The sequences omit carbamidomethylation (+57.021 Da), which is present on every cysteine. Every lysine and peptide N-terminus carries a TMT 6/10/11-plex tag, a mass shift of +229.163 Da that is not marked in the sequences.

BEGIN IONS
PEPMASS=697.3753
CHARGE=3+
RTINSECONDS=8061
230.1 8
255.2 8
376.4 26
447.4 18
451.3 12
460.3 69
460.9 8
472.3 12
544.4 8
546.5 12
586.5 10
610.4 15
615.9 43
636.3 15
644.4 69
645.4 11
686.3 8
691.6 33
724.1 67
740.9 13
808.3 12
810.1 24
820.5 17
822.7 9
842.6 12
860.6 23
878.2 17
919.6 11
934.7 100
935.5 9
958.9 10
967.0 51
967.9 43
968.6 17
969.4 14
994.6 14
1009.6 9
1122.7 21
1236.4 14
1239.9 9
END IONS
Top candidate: unidentified

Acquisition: Derived from Mus musculus. Sample conditions: strain: Diversity Outbred; material: heart; mixed in run: 10 mice of ages 6, 12 and 18 months, both sexes. Peptides were produced with trypsin as the protease. Fragmentation by CID; spectra measured on Orbitrap Fusion. The fragment scans are low resolution (about ±0.5 m/z).